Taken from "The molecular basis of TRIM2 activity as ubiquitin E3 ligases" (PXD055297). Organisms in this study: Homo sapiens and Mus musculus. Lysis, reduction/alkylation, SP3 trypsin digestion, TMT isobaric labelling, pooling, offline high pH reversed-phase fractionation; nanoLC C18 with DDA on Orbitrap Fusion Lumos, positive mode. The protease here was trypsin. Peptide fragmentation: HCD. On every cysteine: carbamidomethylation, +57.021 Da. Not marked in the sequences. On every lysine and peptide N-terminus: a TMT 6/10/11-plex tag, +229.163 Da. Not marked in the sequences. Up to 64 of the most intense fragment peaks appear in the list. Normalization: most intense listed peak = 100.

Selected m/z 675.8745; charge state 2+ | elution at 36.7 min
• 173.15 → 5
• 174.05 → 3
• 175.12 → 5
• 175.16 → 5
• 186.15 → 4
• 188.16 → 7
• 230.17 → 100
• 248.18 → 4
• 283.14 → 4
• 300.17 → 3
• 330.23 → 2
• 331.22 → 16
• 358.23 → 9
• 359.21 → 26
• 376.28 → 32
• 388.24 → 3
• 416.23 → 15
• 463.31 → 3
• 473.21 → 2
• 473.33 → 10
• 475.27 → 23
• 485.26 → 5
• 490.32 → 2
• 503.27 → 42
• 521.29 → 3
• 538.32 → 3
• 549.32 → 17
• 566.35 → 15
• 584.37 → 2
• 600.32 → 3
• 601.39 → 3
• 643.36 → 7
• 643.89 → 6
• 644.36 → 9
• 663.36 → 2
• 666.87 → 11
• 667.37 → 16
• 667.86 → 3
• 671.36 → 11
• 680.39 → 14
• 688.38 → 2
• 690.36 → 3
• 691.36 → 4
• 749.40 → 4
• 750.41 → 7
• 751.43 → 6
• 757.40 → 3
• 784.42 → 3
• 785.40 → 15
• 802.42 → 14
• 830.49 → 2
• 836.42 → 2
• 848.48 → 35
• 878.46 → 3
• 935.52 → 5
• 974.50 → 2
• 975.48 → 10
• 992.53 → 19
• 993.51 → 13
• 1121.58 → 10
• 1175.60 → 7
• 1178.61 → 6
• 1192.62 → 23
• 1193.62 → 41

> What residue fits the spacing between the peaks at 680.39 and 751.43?
Gap: 71.04 | Match: alanine (A) | Residue mass: 71.04

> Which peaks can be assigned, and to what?
- 230.17: whole tag
- 283.14: int PAN
- 331.22: a1
- 359.21: b1
- 376.28: y1
- 388.24: a2
- 416.23: b2
- 475.27: a3
- 485.26: b3-H2O
- 503.27: b3
- 549.32: y2-NH3
- 566.35: y2
- 600.32: b4
- 643.36: a5
- 663.36: y3-NH3
- 666.87: prec-H2O++
- 667.37: prec-NH3++
- 671.36: b5
- 680.39: y3
- 751.43: y4
- 785.40: b6
- 848.48: y5
- 935.52: y6
- 975.48: b7
- 992.53: y7

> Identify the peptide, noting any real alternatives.
EGSPANW(kyn)K
Probability correct: 90%

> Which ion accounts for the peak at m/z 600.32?
That peak, m/z 600.32, is b4: the first 4 residues (EGSP), charge 1+.